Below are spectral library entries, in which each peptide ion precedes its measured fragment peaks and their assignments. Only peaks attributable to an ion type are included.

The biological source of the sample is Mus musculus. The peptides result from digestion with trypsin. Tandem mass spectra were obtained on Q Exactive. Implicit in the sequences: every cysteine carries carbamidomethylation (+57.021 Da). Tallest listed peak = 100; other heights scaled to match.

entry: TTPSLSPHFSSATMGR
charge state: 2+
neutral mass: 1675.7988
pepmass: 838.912
110.0712[9] = immonium H
120.0808[6] = immonium F
175.1059[11] = a2
175.1214[26] = y1
185.0921[22] = b2-18
203.1027[14] = b2
280.1659[17] = internal PSL-18
282.1440[6] = b3-18
298.1761[13] = internal PSL
385.2078[25] = internal PSLS
482.2618[6] = b5-18
497.2311[21] = y9^2+
545.7577[32] = y10^2+
589.2740[10] = y11^2+
619.3206[5] = internal PSLSPH
622.2955[7] = y6
645.8167[5] = y12^2+
680.3306[4] = y13-18^2+
689.3286[9] = y13^2+
709.3294[26] = y7
728.8576[11] = y14-18^2+
737.8582[100] = y14^2+
788.3829[7] = y15^2+
856.3983[26] = y8
993.4592[14] = y9
1090.5090[93] = y10
1177.5413[35] = y11
1290.6162[6] = y12
1377.6554[9] = y13
1474.7020[18] = y14
Chance of being right: 90%